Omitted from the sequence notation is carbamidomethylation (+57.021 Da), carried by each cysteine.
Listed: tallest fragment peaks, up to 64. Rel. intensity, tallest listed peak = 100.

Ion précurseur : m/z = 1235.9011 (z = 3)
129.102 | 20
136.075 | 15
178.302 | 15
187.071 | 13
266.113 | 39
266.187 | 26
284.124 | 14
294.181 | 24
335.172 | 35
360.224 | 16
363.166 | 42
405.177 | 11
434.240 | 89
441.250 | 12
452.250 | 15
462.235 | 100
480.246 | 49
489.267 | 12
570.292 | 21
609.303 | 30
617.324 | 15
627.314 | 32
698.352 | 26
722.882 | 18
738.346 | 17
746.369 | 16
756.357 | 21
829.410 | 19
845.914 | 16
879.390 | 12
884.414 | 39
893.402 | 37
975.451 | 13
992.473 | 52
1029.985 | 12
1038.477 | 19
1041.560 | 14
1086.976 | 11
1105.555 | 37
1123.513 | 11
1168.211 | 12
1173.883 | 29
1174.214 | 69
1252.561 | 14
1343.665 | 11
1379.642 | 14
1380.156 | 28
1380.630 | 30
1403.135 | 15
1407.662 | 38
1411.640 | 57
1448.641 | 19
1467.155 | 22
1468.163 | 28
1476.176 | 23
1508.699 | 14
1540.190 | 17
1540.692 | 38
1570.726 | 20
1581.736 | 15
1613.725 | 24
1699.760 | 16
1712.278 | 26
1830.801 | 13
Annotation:
360.22 → y3
489.27 → y4
617.32 → y5
746.37 → y6
893.40 → y7
992.47 → y8
1105.56 → y9
1407.66 → y12
1570.73 → y13
1699.76 → y14
1830.80 → y15
1411.64 → y23²⁺
1540.19 → y25²⁺
1613.73 → y26²⁺
1173.88 → y29³⁺
187.07 → b2
284.12 → b3
480.25 → b5
627.31 → b6
756.36 → b7
884.41 → b8
129.10 → y1-H2O
829.41 → y7-CH4SO
975.45 → y8-NH3
1041.56 → y9-CH4SO
1343.67 → y12-CH4SO
1379.64 → y23-CH4SO²⁺
1403.14 → y23-NH3²⁺
1467.16 → y24-NH3²⁺
1581.74 → y26-CH4SO²⁺
266.11 → b3-H2O
363.17 → b4-H2O
462.24 → b5-H2O
609.30 → b6-H2O
738.35 → b7-H2O
452.25 → a5
294.18 → int(PPV)
405.18 → int(FEQ)
441.25 → int(PPVF)
570.29 → int(PPVFE)
698.35 → int(PPVFEQ)
136.08 → imm Y
1174.21 → y29³⁺+i
1380.16 → y23-CH4SO²⁺+i
1540.69 → y25²⁺+i
Candidate sequences:
- EGPPVFEQPEMTYEKLMEYGNMLVM[+15.9949]EQENVK - high
Mods: oxidation on M25
Chemical formula: C162H249N37O54S4
Precursor error: +1.5 ppm
Explained intensity: 74%
Source protein: Ribulose bisphosphate carboxylase/oxygenase activase, chloroplastic (RCA, P10896)
Observed mass: 3704.681 Da

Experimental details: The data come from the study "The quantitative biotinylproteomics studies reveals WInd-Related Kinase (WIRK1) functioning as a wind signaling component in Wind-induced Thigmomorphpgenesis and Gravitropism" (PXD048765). The sample originates from Arabidopsis thaliana. Aerial tissue urea extraction, streptavidin enrichment of biotinylproteins, SDS-PAGE in-gel trypsin digestion, streptavidin enrichment of biotinylpeptides, C18 nanoLC, Orbitrap Fusion Lumos, HCD, data-dependent acquisition. Conditions of this sample: material: aerial parts; treatment: wind 4 m/s for 5 min; genotype: MKK1-TurboID transgenic. Acquired on Orbitrap Fusion Lumos.